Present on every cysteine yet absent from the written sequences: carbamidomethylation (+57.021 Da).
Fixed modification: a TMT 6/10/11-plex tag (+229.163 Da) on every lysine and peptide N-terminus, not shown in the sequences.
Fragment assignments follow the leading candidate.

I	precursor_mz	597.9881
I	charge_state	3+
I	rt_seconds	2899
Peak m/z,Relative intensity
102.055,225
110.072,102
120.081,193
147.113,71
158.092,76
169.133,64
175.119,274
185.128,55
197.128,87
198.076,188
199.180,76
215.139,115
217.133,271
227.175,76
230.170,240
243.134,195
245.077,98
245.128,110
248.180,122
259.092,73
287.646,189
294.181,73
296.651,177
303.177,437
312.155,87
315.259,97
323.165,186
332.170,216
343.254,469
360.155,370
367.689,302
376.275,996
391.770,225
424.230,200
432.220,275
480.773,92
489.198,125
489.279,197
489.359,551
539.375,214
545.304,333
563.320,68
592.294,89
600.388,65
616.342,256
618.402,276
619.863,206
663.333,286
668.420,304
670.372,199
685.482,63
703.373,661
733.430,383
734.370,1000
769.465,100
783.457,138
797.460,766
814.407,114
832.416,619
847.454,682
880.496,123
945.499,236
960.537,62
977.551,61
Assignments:
102.055	Imm-E
158.092	y1-NH3
175.119	y1
230.170	whole tag
303.177	y3
432.220	y4
545.304	y5
592.294	b3
616.342	y6
663.333	b4
670.372	b5-CH4SO
703.373	y7
734.370	b5
783.457	b6-CH4SO
814.407	y8-H2O
832.416	y8
847.454	b6
945.499	y9
960.537	b7
Sequence: M(ox)NTAALLESALEGAR
Estimated confidence: 0.99
Modified residues: oxidation on M1 | Calculated mass: 1790.9399 Da | Mass error: +1.4 ppm | Residues the ladder does not order: M1-T3, G13-A14

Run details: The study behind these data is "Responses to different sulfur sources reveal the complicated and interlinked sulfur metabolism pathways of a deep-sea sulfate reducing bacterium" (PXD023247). Sample organism: Oceanidesulfovibrio marinus. Recorded for this sample: run type: fraction series; strain: CS1; material: cells. Peptides were generated by digestion with trypsin. MS2 spectra: HCD, acquired on Q Exactive Plus.